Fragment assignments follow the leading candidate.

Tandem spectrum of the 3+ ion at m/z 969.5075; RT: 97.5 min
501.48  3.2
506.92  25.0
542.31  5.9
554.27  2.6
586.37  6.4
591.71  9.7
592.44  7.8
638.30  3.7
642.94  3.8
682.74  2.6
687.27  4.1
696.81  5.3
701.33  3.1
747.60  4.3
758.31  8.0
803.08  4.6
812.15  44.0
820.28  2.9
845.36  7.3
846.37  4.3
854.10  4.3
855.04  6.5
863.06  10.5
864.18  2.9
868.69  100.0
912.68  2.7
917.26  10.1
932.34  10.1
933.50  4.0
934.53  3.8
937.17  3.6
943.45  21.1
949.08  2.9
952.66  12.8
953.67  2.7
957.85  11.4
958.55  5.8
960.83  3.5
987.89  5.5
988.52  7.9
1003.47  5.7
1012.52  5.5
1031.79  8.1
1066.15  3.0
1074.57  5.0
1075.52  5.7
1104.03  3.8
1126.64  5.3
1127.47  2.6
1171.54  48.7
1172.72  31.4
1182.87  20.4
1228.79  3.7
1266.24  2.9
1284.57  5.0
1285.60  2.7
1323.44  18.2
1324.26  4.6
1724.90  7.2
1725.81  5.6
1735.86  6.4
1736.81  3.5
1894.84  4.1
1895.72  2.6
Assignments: 701.33 (y6) | 758.31 (y7 +G) | 845.36 (y8 +S) | 932.34 (y9 +S) | 1003.47 (y10 +A) | 1074.57 (y11 +A) | 1171.54 (y12 +P) | 1284.57 (y13 +L) | 642.94 (y13²⁺) | 1724.90 (y17) | 863.06 (y17²⁺) | 912.68 (y18²⁺ +V) | 1894.84 (y19 +A) | 687.27 (b4) | 1012.52 (b7 +PID) | 506.92 (b7²⁺) | 542.31 (b8²⁺ +A) | 591.71 (b9²⁺ +V) | 696.81 (b11²⁺ +PL) | 812.15 (b13²⁺ +TE) | 1735.86 (b14 +L) | 868.69 (b14²⁺) | 917.26 (b15²⁺ +P) | 952.66 (b16²⁺ +A) | 1031.79 (b18²⁺ +AS) | 1323.44 (b24²⁺) | 943.45 (b16-H2O²⁺) | 1066.15 (b19-H2O²⁺) | 846.37 (y8 M+1) | 933.50 (y9 M+1) | 1172.72 (y12 M+1) | 1285.60 (y13 M+1) | 1725.81 (y17 M+1) | 1736.81 (b14 M+1) | 1895.72 (y19 M+1)
ID: [TMT6plex]-RDGEPIDAVPLTELPAASSGPVQDSR
Assignment confidence: secure
Competing matches: -
Mods: a TMT 6/10/11-plex tag on the N-terminus
Chemical formula: C121[13C]4H205N34[15N]O44
Calculated mass: 2905.4984 Da
Mass error: +0.8 ppm
Protein: Immunoglobulin superfamily member 21 (Igsf21, Q7TNR6)
Residues: 185-210
Taxon: Mus musculus
Measured neutral mass: 2905.501 Da
Order taken from the database: R1-E4, P5-D7, P10-L11, T12-E13, P21-D24, S25-R26

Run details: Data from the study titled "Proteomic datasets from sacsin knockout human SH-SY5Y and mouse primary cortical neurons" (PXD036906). Species sampled: Mus musculus. Lysates acetone precipitated, reduced, alkylated, trypsin digested, TMT labelled and mixed, high pH reversed-phase fractionated into 24 concatenated fractions; nanoLC C18 on Orbitrap Fusion Lumos in SPS-MS3 mode. The enzyme used for digestion was trypsin. MS/MS fragmentation: CID. Fragment tolerance: 0.5 m/z.